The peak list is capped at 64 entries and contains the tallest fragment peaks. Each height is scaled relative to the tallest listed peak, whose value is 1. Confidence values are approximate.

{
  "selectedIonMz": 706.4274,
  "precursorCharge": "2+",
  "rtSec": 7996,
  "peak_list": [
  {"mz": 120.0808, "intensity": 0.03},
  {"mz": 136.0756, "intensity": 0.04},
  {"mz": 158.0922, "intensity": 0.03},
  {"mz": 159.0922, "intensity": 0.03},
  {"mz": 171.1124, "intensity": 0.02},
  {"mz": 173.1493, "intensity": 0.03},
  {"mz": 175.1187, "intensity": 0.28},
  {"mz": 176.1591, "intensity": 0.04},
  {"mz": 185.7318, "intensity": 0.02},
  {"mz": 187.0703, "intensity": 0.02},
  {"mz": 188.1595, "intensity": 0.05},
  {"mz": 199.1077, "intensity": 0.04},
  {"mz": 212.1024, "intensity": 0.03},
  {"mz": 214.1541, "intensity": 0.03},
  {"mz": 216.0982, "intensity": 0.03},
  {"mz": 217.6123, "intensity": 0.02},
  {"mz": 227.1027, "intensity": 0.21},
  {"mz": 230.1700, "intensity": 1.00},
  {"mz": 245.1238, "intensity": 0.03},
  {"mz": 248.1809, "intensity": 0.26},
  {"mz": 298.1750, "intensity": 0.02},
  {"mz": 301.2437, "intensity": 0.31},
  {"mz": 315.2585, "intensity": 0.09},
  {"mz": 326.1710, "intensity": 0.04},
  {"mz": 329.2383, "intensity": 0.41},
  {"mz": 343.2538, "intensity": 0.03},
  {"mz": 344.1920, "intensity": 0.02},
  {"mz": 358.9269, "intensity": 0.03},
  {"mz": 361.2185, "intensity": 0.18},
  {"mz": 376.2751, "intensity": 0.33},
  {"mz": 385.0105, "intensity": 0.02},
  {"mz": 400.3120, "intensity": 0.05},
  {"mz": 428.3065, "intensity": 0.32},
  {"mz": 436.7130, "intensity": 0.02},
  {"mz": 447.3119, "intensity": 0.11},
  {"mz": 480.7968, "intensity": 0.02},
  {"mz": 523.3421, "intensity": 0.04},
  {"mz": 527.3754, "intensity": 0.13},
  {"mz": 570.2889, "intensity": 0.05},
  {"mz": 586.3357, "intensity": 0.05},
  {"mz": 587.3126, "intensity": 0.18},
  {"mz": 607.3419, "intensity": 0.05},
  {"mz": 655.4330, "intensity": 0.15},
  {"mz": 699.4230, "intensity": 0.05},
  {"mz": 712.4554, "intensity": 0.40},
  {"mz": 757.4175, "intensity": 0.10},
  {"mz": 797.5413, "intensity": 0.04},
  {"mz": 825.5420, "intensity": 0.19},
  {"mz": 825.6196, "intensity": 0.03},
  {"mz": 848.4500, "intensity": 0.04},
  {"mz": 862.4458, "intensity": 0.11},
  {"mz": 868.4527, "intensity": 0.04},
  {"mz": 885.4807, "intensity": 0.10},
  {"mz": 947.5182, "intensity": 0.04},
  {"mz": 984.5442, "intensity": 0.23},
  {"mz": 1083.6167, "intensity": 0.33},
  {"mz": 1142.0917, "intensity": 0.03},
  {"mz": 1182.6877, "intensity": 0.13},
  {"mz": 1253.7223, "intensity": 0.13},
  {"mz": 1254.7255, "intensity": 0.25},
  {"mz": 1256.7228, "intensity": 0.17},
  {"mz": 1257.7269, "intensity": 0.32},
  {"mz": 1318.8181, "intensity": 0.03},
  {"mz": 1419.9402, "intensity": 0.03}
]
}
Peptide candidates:
1) [TMT6plex]-VVVQGIPEVSR (99%)
Modifications: a TMT 6/10/11-plex tag on the N-terminus
Protein match: DNA-directed RNA polymerase III subunit RPC1 (POLR3A, O14802)
Position in protein: 1199-1209
Measured neutral mass: 1410.840 Da
Residues whose order the peaks leave open: P7-E8, V9-S10
Assigned peaks:
175.12  y1
361.22  y3
587.31  y5
757.42  y7
885.48  y8
984.54  y9
1083.62  y10
329.24  b1
428.31  b2
527.38  b3
655.43  b4
712.46  b5
825.54  b6
158.09  y1-NH3
245.12  y2-NH3
344.19  y3-NH3
570.29  y5-NH3
868.45  y8-NH3
301.24  a1
400.31  a2
797.54  a6
171.11  internal GI
199.11  internal PE-CO
227.10  internal PE
326.17  internal PEV
230.17  intact tag

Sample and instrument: The specimen is from Homo sapiens. Experimental condition: material: lung tissue; clinical group: never-smoker lung adenocarcinoma without EGFR or ALK alteration; extract: tryptic peptides, high-pH reversed-phase fraction, global proteome; fraction: 3. Proteins were subjected to digestion with trypsin. How were the spectra acquired? On Q Exactive, using HCD.